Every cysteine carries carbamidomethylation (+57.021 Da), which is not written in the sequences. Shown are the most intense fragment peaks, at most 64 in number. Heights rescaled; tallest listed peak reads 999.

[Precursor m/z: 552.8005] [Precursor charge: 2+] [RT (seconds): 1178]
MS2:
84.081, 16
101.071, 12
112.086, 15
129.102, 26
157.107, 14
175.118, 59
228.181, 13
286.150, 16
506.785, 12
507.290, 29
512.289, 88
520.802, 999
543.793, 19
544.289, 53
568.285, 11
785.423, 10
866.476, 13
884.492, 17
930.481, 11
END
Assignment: RVAAM[Oxidation]SVAQR [60%]
Assigned peaks: 520.802 is prec-CH4SO++, 175.118 is y1, 544.289 is prec-NH3++, 543.793 is prec-H2O++, 884.492 is y9-CH4SO, 286.150 is y2-NH3, 112.086 is Imm-R-NH3, 157.107 is y1-H2O, 228.181 is a2, 101.071 is Imm-Q, 930.481 is b9, 785.423 is y8-CH4SO

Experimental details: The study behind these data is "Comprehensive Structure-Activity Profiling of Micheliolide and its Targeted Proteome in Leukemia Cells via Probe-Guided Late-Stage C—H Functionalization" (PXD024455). Derived from Homo sapiens. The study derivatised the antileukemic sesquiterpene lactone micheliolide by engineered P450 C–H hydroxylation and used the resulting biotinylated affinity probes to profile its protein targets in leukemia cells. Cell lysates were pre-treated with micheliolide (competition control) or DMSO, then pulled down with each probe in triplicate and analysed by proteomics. Conditions of this sample: strain: M9-ENL1; material: cell lysate; extract: neutravidin pull-down with biotinylated micheliolide probe. Proteins were proteolysed with trypsin. The instrument was Q Exactive Plus, and the fragmentation method was HCD.